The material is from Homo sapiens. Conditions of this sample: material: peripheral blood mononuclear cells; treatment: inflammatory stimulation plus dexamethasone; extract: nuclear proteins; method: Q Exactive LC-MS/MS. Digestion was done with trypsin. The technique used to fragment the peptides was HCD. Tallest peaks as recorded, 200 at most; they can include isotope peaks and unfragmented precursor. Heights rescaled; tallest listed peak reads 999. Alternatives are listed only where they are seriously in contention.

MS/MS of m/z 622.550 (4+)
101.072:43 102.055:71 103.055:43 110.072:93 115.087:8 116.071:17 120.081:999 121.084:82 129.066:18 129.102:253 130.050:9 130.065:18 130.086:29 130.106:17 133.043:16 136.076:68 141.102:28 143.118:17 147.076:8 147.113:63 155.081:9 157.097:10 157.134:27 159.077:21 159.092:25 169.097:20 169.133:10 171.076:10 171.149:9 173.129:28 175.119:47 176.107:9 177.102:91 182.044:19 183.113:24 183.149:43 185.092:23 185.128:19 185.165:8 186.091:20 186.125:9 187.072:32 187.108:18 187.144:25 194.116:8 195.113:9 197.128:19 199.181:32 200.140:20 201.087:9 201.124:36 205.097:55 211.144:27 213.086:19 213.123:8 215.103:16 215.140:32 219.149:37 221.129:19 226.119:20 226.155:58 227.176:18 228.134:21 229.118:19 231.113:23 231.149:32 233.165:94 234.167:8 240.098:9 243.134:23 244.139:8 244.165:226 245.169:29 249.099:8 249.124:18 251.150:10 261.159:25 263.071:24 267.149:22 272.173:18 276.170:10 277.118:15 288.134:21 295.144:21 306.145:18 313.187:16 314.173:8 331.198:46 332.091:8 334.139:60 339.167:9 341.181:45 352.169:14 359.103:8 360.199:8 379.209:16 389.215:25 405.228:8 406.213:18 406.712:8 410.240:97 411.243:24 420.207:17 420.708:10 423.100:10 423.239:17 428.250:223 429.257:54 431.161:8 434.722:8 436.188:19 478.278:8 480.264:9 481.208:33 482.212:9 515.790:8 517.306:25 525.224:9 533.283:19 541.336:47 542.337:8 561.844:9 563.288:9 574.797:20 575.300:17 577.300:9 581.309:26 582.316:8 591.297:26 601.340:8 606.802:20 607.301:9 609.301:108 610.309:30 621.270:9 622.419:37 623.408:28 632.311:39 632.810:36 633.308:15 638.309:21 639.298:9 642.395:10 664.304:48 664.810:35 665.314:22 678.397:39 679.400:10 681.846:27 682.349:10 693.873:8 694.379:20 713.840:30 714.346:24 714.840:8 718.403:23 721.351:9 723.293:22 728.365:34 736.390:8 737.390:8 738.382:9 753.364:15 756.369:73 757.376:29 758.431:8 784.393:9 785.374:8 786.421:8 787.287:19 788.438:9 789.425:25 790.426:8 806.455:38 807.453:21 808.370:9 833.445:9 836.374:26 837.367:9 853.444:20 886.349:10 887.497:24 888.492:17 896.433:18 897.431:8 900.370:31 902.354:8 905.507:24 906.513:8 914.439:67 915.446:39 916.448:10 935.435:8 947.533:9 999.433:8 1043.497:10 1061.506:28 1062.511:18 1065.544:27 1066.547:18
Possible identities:
1. KFFGEFTGFVDM[+15.9949]C[+57.0215]VQHIPSPK [99%]
Mods: oxidation on M12 and carbamidomethylation on C13
Chemical formula: C115H167N27O31S2
Calculated mass: 2486.1763 Da
From protein: 116 kDa U5 small nuclear ribonucleoprotein component (EFTUD2, Q15029)
Position in protein: 422-442
Organism: Homo sapiens
Measured neutral mass: 2486.171 Da
Residues the ladder does not order: K1-F2, T7-G8
Matched peaks: imm Q at 101.072, imm E at 102.055, imm H at 110.072, imm F at 120.081, imm F M+1 at 121.084, y1-H2O at 129.102, y1-NH3 at 130.086, imm C(cam) at 133.043, y1 at 147.113, y3-H2O 2+ at 157.097, int TG at 159.077, int FG-CO at 177.102, int IP-CO at 183.149, int PS at 185.092, int GE at 187.072, int VD-CO at 187.108, int VQ-CO at 200.140, int FG at 205.097, int IP at 211.144, int VD at 215.103, int FT-CO at 221.129, y2-H2O at 226.155, int VQ at 228.134, int FT-H2O at 231.113, y2 at 244.165, y2 M+1 at 245.169, int FT at 249.124, int HI at 251.150, int DM[+15.9949] at 263.071, int FF-CO at 267.149, b2 at 276.170, int EF at 277.118, int FTG-H2O at 288.134, int FF at 295.144, int FTG at 306.145, y3-H2O at 313.187, y3-NH3 at 314.173, y3 at 331.198, int FGE at 334.139, int QHI at 379.209, b3-H2O at 405.228, b3-NH3 at 406.213, y4-H2O at 410.240, y4-H2O M+1 at 411.243, b7-H2O 2+ at 420.207, b7-H2O 2+ M+1 at 420.708, int DM[+15.9949]C[+57.0215] at 423.100, b3 at 423.239, y4 at 428.250, y4 M+1 at 429.257, int VQHI at 478.278, b4 at 480.264, int FFGE at 481.208, int FFGE M+1 at 482.212, int C[+57.0215]VQH at 525.224, y9 2+ at 533.283, y5 at 541.336, y5 M+1 at 542.337, y10-CH4SO 2+ at 574.797, y10-CH4SO 2+ M+1 at 575.300, a5 at 581.309, a5 M+1 at 582.316, b5-H2O at 591.297, y10 2+ at 606.802, y10 2+ M+1 at 607.301, b5 at 609.301, b5 M+1 at 610.309, y11-CH4SO 2+ at 632.311, y11-CH4SO 2+ M+1 at 632.810, y11-CH4SO 2+ M+2 at 633.308, b11 2+ at 638.309, y11 2+ at 664.304, y11 2+ M+1 at 664.810, y11 2+ M+2 at 665.314, y6 at 678.397, y6 M+1 at 679.400, y12-CH4SO 2+ at 681.846, y12-CH4SO 2+ M+1 at 682.349, y12 2+ at 713.840, y12 2+ M+1 at 714.346, b6 at 756.369, b6 M+1 at 757.376, y7-H2O at 788.438, y7-NH3 at 789.425, y7-NH3 M+1 at 790.426, y7 at 806.455, y7 M+1 at 807.453, y8-H2O at 887.497, b8-H2O at 896.433, b8-H2O M+1 at 897.431, y8 at 905.507, y8 M+1 at 906.513, b8 at 914.439, b8 M+1 at 915.446, b8 M+2 at 916.448, b9-H2O at 1043.497, b9 at 1061.506, b9 M+1 at 1062.511, y9 at 1065.544, y9 M+1 at 1066.547